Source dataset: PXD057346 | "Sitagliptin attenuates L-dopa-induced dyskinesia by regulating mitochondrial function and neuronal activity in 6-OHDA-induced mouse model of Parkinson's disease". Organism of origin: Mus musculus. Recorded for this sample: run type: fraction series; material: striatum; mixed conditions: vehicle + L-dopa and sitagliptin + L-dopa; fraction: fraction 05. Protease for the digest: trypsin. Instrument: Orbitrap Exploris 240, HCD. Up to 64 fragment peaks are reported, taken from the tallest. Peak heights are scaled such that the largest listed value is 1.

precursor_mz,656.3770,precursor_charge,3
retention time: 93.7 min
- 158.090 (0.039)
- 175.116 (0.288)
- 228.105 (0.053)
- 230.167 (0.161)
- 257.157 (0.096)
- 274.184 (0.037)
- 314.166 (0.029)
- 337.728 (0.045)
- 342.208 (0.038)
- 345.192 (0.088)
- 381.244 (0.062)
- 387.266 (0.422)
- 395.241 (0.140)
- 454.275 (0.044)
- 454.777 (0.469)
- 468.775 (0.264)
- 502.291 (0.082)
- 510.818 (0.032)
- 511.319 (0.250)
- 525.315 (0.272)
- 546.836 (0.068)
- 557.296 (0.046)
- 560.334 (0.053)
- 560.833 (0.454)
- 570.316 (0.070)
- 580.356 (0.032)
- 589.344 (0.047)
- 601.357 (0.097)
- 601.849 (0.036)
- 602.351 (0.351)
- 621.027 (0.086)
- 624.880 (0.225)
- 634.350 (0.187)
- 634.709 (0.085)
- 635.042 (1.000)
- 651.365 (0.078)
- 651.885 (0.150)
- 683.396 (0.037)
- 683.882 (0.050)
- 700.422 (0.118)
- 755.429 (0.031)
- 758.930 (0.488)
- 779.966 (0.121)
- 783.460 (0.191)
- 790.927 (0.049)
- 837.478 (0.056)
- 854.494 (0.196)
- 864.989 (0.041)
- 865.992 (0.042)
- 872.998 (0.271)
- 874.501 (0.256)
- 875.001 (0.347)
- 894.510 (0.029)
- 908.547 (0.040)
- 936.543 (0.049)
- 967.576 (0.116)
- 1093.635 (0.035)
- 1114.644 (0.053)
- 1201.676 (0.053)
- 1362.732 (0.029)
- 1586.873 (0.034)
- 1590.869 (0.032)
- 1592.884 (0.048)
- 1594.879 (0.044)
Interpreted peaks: [(158.090, "y1-NH3"), (175.116, "y1"), (230.167, "cleaved tag"), (257.157, "y2-NH3"), (274.184, "y2"), (314.166, "internal VVD"), (345.192, "b1"), (387.266, "y3"), (395.241, "b3 2+"), (468.775, "b4 2+"), (502.291, "y4"), (525.315, "b5 2+"), (560.833, "b6 2+"), (601.357, "y5"), (634.350, "b7 2+"), (635.042, "precursor-CH4SO 3+"), (683.396, "y6-NH3"), (683.882, "b8 2+"), (700.422, "y6"), (783.460, "y7-CH4SO"), (790.927, "b10 2+"), (854.494, "y8-CH4SO"), (908.547, "a4"), (936.543, "b4"), (967.576, "y9-CH4SO"), (1114.644, "y10-CH4SO"), (1201.676, "y11-CH4SO")]
Call: [TMT6plex]-DK[TMT6plex]SFLAM[Oxidation]VVDIVR (0.99)
Modified residues: a TMT 6/10/11-plex tag on the N-terminus, a TMT 6/10/11-plex tag on K2 and oxidation on M7
Precursor mass error: -12.0 ppm
Intensity explained: 52%
Backbone bonds with an ion: 11 of 12
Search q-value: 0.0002
Protein match: Pyridoxal kinase (Pdxk, Q8K183)
Taxon: Mus musculus
Precursor neutral mass: 1966.109 Da
Residues the ladder does not order: K2-S3